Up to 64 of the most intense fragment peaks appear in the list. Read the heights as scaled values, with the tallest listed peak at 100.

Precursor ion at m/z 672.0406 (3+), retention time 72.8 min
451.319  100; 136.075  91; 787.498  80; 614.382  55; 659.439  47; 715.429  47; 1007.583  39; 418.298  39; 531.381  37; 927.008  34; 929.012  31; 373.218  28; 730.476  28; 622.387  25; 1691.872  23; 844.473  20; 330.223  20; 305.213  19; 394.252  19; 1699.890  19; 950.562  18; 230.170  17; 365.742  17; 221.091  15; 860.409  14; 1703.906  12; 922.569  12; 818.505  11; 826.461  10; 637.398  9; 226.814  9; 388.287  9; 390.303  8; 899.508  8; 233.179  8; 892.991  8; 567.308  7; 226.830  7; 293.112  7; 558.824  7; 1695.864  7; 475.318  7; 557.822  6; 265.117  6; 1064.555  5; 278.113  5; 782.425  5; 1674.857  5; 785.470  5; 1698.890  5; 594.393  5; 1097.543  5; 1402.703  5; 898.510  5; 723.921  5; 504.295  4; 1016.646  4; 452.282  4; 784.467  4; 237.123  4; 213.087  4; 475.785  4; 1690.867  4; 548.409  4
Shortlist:
1. (+304.21)-LLQAGYGYETYK(+304.21) (0.99)
Modifications: a TMTpro tag on the N-terminus and a TMTpro tag on K12
Molecular formula: C82[13C]14H146N16[15N]4O26
Calculated mass: 2013.1068 Da
Precursor error: -3.4 ppm
Explained intensity: 61%
Cleavages seen: 11 of 11
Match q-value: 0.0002
Labelled peaks:
ion	m/z
imm(Y)	136.075
GY internal	221.091
TY-CO internal	237.123
TY internal	265.117
GYG internal	278.113
YE internal	293.112
tag ion	305.213
a(1)	390.303
b(1)	418.298
y(1)	451.319
b(2)	531.381
y(2)	614.382
b(3)	659.439
y(3)	715.429
b(4)	730.476
b(5)	787.498
y(4)-H2O	826.461
y(4)	844.473
a(6)	922.569
b(6)	950.562
b(7)	1007.583
y(6)	1064.555

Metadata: The proteins underwent trypsin digestion. These spectra were measured on Orbitrap Fusion Lumos.